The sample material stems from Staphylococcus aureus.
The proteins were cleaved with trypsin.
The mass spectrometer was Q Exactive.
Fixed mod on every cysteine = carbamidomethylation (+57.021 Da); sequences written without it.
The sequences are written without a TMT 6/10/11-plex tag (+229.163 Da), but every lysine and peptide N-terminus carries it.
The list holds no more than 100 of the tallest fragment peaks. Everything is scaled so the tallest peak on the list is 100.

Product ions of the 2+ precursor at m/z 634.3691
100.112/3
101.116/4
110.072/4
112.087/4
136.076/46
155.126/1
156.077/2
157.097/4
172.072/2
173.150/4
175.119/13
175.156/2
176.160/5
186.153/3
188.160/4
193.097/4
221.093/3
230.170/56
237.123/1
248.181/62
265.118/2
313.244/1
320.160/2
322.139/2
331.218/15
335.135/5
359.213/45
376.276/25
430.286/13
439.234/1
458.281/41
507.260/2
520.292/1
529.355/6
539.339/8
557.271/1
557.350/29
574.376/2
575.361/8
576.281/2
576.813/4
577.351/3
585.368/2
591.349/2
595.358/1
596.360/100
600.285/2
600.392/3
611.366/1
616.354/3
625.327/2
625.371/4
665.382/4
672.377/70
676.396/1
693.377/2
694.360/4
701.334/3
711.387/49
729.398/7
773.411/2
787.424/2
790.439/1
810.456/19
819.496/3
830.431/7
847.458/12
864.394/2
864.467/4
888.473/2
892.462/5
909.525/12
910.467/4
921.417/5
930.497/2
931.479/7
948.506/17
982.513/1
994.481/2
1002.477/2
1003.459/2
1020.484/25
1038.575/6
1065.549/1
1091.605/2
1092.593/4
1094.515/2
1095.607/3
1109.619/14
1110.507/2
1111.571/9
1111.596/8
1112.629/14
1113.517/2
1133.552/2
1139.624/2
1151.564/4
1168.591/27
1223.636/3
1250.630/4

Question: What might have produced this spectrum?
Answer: EVVDGYK
Estimated confidence: 99%
Alternative assignments: -

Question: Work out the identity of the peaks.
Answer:
136.076  Imm-Y
193.097  int. GY-CO
221.093  int. GY
230.170  cleaved tag
331.218  a1
359.213  b1
376.276  y1
430.286  a2
458.281  b2
529.355  a3
539.339  y2
557.350  b3
596.360  y3
672.377  b4
693.377  y4-H2O
694.360  y4-NH3
711.387  y4
729.398  b5
810.456  y5
864.467  a6
892.462  b6
909.525  y6

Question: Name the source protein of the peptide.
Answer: Small ribosomal subunit protein uS13 (rpsM, P66387), residues 58 to 64.

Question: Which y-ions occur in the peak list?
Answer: y1, y2, y3, y4, y5 and y6.

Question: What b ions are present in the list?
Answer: b1, b2, b3, b4, b5 and b6.